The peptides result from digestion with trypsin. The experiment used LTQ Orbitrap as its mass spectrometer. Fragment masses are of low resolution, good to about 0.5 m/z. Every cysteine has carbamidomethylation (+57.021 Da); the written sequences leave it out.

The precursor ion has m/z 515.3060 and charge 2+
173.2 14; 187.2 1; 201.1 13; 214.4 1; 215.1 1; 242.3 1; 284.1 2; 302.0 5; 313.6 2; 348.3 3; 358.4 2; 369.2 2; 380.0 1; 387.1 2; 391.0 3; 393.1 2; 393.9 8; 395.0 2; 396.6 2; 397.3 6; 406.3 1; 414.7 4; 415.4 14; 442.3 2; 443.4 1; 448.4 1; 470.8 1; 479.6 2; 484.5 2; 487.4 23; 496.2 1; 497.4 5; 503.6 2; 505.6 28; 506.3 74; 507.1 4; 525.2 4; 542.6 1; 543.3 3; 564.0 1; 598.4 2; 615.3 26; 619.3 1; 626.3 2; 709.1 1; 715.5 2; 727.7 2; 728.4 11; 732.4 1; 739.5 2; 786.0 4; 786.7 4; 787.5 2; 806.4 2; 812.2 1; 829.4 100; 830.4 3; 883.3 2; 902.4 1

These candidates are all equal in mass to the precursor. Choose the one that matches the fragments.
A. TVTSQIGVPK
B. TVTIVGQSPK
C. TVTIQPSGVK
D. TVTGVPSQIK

The answer is C. Counting the matched b and y ions gives 7 for A, 8 for B, 10 for C and 6 for D.

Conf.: secure, 99%
Matched peaks:
y8+ 829.4
p-H2O++ 506.3
y6+ 615.3
y5+ 487.4
b4+ or y8++ 415.4
a2+ 173.2
b2+ 201.1
y7+ 728.4
b4-H2O+ 397.3
b3+ 302.0
b5-H2O+ 525.2
b5+ 543.3
y8+ 13C 830.4
b9+ 883.3